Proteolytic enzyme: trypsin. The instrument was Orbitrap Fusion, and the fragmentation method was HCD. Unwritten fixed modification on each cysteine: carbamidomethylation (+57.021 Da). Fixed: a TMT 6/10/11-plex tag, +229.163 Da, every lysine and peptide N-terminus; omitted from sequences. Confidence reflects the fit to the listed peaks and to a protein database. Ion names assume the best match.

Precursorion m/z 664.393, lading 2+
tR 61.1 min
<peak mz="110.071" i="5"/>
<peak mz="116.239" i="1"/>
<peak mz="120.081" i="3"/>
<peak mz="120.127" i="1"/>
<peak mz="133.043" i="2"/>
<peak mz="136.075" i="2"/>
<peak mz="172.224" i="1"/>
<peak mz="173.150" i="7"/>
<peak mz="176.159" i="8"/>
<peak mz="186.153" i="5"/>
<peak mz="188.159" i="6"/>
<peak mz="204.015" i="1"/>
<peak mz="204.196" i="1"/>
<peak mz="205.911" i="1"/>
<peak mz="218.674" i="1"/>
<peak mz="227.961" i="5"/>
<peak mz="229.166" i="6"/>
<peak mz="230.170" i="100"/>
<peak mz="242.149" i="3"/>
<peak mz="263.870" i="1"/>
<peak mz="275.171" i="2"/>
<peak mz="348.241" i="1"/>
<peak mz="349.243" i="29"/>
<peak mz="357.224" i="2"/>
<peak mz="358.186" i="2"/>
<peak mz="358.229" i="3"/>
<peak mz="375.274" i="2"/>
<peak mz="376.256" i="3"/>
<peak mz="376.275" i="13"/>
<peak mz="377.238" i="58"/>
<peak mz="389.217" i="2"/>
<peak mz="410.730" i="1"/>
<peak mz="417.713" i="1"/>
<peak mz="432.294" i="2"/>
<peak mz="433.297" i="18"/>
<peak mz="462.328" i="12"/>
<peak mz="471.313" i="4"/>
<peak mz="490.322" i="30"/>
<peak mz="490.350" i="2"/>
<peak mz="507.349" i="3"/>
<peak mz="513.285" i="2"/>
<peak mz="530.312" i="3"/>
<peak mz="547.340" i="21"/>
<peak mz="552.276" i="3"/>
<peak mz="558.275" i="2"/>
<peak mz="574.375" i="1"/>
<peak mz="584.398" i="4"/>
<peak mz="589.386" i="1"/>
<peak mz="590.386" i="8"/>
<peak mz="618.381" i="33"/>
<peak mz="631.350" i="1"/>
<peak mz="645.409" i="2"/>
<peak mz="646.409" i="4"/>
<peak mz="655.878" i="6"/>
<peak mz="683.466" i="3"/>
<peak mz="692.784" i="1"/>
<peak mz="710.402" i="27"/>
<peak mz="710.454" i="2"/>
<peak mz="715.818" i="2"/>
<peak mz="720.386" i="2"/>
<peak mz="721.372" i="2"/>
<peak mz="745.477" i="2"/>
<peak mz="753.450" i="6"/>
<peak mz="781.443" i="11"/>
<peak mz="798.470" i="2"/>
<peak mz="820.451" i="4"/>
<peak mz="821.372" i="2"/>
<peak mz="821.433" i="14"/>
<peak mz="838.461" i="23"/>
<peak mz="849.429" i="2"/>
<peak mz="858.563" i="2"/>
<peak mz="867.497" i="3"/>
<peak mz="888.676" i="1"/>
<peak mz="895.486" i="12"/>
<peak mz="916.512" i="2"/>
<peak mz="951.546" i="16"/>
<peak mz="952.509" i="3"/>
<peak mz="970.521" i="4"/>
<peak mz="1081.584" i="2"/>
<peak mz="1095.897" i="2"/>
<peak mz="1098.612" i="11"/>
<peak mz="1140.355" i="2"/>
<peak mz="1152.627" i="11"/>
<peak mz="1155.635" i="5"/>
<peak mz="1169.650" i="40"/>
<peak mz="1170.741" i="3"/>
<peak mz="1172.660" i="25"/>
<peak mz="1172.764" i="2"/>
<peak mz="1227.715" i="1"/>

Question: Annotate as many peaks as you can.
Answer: 376.275 (y1) | 433.297 (y2) | 547.340 (y3) | 710.402 (y4) | 838.461 (y5) | 951.546 (y6) | 377.238 (b1) | 490.322 (b2) | 618.381 (b3) | 781.443 (b4) | 895.486 (b5) | 952.509 (b6) | 530.312 (y3-17) | 821.433 (y5-17) | 349.243 (a1) | 462.328 (a2) | 590.386 (a3) | 753.450 (a4) | 867.497 (a5) | 655.878 (p-17^2+) | 242.149 (int. IQ) | 120.081 (immonium F) | 136.075 (immonium Y) | 230.170 (whole tag)

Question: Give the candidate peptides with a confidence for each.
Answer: FIQYNGK
Match probability: 99%
Competing matches: none

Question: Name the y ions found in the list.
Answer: y1, y2, y3, y4, y5 and y6.

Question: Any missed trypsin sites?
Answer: No site was missed.

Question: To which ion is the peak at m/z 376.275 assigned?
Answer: The m/z 376.275 peak is y1, meaning the last residue (K), charge 1+.